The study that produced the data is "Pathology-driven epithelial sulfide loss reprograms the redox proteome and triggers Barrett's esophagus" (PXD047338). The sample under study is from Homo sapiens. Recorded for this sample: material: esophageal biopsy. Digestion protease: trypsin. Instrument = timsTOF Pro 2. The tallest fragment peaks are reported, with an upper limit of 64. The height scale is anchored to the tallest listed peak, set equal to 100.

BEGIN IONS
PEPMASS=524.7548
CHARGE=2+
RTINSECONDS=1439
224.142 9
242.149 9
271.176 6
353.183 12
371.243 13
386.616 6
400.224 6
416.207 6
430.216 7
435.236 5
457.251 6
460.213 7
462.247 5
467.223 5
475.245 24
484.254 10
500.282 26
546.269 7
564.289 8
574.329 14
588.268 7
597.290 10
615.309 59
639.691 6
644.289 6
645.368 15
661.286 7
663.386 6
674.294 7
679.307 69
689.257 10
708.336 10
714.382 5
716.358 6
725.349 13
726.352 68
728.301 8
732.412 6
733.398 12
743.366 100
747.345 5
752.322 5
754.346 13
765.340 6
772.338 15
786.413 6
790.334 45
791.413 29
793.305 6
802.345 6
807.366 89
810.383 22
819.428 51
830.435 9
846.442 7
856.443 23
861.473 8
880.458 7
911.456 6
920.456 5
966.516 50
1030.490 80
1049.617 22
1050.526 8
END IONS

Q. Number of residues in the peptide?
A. Number of residues: 8.

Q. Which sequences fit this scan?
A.
#1 QLQDEM(+15.99)LR (0.99)

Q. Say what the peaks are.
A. y3 435.24, y4 564.29, y5 679.31, y6 807.37, y7 920.46, b2 242.15, y2-NH3 271.18, y4-CH4SO 500.28, y4-H2O 546.27, y5-CH4SO 615.31, y5-H2O 661.29, y6-CH4SO 743.37, y6-NH3 790.33, b2-H2O 224.14, b3-NH3 353.18, b4-H2O 467.22

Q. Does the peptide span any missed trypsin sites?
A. No missed sites.

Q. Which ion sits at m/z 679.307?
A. Peak m/z 679.307 -> y5: the last 5 residues (DEMLR), charge 1+.